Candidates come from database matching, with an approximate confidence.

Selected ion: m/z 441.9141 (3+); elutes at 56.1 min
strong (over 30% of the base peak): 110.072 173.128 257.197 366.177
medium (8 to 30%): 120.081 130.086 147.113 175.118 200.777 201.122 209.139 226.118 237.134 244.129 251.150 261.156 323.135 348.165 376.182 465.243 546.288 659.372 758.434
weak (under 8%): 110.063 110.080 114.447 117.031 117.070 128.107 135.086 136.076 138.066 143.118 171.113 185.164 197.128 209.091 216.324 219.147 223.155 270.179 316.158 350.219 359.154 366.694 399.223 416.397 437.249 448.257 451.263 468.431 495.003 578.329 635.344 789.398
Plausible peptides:
1) SLDLHVLGLDNK (near certain, 99%)
Modified residues: none
Calculated mass: 1322.7194 Da
Mass error: +0.8 ppm
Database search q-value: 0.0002
Protein: Calcyclin-binding protein (412708, A0A7M7RA22)
Protein's organism: Apis mellifera
Precursor neutral mass: 1322.720 Da
Residues the ladder does not order: S1-L2, D3-L4, G8-L9
Annotated peaks: 110.072 -> immonium H, 130.086 -> y1-NH3, 143.118 -> int. LG-CO, 147.113 -> y1, 171.113 -> int. LG, 173.128 -> a2, 201.122 -> b2, 209.139 -> int. HV-CO, 223.155 -> int. LH-CO, 237.134 -> int. HV, 244.129 -> y2-NH3, 251.150 -> int. LH, 261.156 -> y2, 270.179 -> int. VLG, 350.219 -> int. LHV, 359.154 -> y3-NH3, 366.177 -> int. DLH, 376.182 -> y3, 399.223 -> int. LGLD, 448.257 -> y8++, 465.243 -> int. DLHV, 546.288 -> y5, 659.372 -> y6, 758.434 -> y7

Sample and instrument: The specimen is from Apis mellifera. Cleavage enzyme: trypsin. Data acquired on Q Exactive.